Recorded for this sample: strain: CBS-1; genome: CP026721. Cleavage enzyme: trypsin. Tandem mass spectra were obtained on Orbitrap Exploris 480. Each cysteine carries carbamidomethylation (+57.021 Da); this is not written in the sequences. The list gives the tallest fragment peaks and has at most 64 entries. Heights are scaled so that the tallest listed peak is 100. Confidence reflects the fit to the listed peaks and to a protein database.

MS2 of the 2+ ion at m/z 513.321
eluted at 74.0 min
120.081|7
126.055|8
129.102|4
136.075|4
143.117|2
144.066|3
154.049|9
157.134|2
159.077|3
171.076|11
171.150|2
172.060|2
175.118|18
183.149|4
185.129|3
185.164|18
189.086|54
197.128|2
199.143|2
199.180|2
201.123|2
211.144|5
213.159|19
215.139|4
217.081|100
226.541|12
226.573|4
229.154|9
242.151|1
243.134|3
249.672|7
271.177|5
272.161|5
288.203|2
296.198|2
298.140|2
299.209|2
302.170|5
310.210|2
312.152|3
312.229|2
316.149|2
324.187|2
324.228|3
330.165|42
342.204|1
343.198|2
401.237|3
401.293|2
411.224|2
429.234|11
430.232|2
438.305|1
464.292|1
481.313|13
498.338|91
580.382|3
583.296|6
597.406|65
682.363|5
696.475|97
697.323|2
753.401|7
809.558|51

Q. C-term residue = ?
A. Arginine, written R.

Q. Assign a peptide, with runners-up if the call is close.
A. SEIVVPILR
Reliability: 0.99

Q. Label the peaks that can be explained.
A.
| m/z | ion |
|---|---|
| 175.118 | y1+ |
| 288.203 | y2+ |
| 498.338 | y4+ |
| 249.672 | y4++ |
| 597.406 | y5+ |
| 299.209 | y5++ |
| 696.475 | y6+ |
| 809.558 | y7+ |
| 217.081 | b2+ |
| 330.165 | b3+ |
| 429.234 | b4+ |
| 271.177 | y2-NH3+ |
| 481.313 | y4-NH3+ |
| 580.382 | y5-NH3+ |
| 312.152 | b3-H2O+ |
| 411.224 | b4-H2O+ |
| 189.086 | a2+ |
| 302.170 | a3+ |
| 401.237 | a4+ |
| 171.150 | internal VV-CO |
| 183.149 | internal PI-CO |
| 185.164 | internal IV-CO |
| 197.128 | internal VP |
| 199.143 | internal VV |
| 211.144 | internal PI |
| 213.159 | internal IV |
| 215.139 | internal EI-CO |
| 243.134 | internal EI |
| 296.198 | internal VVP |
| 310.210 | internal VPI |
| 312.229 | internal IVV |
| 324.228 | internal PIL |
| 342.204 | internal EIV |

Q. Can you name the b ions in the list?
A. b2, b3 and b4.